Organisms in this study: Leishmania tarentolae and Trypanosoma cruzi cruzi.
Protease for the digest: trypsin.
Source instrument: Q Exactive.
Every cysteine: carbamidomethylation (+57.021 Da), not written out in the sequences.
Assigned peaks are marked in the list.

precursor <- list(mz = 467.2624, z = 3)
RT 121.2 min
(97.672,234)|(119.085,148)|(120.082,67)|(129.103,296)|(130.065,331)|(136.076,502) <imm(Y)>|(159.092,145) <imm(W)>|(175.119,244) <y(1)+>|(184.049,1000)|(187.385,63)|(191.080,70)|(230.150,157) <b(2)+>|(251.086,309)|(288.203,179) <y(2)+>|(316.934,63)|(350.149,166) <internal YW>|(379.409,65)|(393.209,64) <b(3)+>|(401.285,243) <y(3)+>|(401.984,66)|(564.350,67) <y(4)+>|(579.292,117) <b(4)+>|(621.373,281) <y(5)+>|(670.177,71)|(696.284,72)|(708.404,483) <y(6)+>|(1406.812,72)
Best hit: TKYWLSGYILR (99%)
PTMs: none | Calculated mass: 1398.7660 Da | Error: -0.4 ppm | Explained intensity: 48% | Backbone bonds with an ion: 9 of 10 | Neutral mass: 1398.765 Da